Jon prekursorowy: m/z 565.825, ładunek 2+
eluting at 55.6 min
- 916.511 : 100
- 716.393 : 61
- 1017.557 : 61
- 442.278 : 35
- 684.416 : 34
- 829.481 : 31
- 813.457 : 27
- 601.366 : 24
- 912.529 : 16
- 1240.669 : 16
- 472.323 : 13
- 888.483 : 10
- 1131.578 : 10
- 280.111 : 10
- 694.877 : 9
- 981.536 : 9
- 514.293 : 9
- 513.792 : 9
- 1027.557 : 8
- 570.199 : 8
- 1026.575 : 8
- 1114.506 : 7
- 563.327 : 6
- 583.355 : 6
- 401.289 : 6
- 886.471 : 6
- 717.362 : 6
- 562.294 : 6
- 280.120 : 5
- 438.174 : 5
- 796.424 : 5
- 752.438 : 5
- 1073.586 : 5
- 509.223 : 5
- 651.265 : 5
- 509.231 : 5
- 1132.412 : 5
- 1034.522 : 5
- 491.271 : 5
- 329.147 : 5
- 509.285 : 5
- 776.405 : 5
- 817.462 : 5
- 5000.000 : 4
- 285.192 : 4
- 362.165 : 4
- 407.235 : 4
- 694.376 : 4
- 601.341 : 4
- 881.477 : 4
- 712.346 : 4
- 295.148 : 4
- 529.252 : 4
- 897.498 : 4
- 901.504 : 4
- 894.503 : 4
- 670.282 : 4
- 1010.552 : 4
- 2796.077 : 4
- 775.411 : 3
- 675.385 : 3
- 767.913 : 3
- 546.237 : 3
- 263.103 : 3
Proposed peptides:
  ITSLDEALLR - 99%
Modified residues: none
Elemental formula: C49H87N13O17
Theoretical neutral mass: 1129.6343 Da
Share of listed intensity explained: 44%
Backbone bonds with an ion: 7 of 9
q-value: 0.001
Measured neutral mass: 1129.635 Da
Peaks accounted for:
y3 401.29
y4 472.32
y9²⁺ 509.29
y5-H2O 583.36
y5 601.37
b7-H2O 712.35
y6 716.39
y7 829.48
y8 916.51
y9 1017.56

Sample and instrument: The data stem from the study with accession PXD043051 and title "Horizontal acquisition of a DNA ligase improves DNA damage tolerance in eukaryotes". Organism(s): Adineta vaga. Conditions of this sample: material: whole animal soluble protein extract. The digesting enzyme was trypsin. Measurements were performed with timsTOF Pro as the instrument.